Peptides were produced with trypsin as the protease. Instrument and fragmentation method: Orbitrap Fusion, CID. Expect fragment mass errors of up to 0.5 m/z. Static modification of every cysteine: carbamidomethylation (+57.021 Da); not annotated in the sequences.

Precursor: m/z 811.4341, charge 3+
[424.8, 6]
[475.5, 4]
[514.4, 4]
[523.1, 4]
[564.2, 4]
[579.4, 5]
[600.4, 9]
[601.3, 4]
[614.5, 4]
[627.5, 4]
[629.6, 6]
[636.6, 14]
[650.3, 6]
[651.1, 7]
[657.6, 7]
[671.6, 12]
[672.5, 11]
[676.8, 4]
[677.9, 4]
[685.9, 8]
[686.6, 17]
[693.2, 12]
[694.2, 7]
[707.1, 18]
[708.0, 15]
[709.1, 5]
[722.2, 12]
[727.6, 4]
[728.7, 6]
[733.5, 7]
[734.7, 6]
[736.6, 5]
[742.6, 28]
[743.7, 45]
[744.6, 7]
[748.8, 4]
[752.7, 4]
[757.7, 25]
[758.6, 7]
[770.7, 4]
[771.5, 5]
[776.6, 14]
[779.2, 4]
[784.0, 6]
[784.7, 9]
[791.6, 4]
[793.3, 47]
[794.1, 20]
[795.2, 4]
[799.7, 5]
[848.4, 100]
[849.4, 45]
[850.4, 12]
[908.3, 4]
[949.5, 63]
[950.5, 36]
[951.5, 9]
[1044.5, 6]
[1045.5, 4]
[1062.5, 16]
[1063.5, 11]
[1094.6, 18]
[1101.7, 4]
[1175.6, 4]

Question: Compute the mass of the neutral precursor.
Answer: 2431.280 Da, which is the difference m/z − 1.00728 multiplied by 3.

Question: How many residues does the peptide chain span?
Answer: 23 residues in total.

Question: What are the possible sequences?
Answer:
#1 SVKDAVAAADVVMILTPDEFQGR (prob. 0.99)

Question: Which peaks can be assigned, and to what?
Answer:
848.4 → y7+
949.5 → y8+
793.3 → b16++
849.4 → y7+ M+1
950.5 → y8+ M+1
742.6 → b15++ or b8+
1062.5 → y9+
636.6 → y5+
671.6 → b7+
1063.5 → y9+ M+1
600.4 → b6+
629.6 → b13++
601.3 → b6+ M+1
514.4 → b11++
1175.6 → y10+

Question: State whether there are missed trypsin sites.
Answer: 1 left uncut: after K3.